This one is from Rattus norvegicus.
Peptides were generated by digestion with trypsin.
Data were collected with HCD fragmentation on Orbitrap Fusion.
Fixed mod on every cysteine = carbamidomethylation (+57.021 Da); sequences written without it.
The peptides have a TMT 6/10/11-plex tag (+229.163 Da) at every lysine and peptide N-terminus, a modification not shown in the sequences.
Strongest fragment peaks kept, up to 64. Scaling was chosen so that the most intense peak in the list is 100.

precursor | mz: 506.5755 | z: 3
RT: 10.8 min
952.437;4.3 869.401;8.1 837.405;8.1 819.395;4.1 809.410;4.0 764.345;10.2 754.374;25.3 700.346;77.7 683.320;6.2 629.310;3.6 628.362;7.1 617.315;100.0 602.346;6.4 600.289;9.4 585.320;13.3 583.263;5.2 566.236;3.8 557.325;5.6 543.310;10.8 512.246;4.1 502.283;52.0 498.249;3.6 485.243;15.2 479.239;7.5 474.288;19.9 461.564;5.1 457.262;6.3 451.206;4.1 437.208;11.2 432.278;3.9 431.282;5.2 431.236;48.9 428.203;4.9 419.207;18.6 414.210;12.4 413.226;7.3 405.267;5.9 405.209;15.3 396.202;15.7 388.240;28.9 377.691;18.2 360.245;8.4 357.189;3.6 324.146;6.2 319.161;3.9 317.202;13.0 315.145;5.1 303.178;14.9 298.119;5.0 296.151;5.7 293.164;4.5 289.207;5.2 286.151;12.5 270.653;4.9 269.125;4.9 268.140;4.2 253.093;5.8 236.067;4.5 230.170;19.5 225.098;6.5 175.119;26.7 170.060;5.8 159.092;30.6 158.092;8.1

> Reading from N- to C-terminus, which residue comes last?
R, that is, arginine.

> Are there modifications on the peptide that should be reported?
Yes. Modification list: oxidation on M4.

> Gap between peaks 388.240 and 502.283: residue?
Measured gap 114.043 versus residue mass 114.043: a match to asparagine (N).

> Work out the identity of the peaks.
ion	m/z
y(1) +R	175.12
y(2) +Q	303.18
y(3) +Q	431.24
y(4) +W	617.32
y(5) +H	754.37
y(5)++	377.69
y(6) +D	869.40
b(1) +S	317.20
b(2) +A	388.24
b(3) +N	502.28
b(5) +M[Oxidation]D	764.35
b(6)++ +H	451.21
y(1)-NH3	158.09
y(2)-NH3	286.15
y(3)-H2O	413.23
y(3)-NH3	414.21
y(4)-NH3	600.29
y(7)-CH4SO	952.44
b(4)-CH4SO	585.32
b(5)-CH4SO	700.35
b(6)-CH4SO	837.41
a(1)	289.21
a(2)	360.25
a(3)	474.29
prec-CH4SO+++	485.24
internal DH-CO	225.10
internal DH	253.09
internal HW-CO	296.15
internal WQ	315.15
internal HW	324.15
imm(W)	159.09
intact tag	230.17

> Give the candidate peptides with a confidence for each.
{"SANM[Oxidation]DHWQQR": "near certain, 99%"}

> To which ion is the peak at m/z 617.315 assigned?
The peak at m/z 617.315 is assigned to y(4), which represents the last 4 residues (WQQR), charge 1+.

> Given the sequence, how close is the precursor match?
From the calculated m/z, 506.5754, an error of +0.2 ppm follows.

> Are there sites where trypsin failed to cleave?
No missed sites.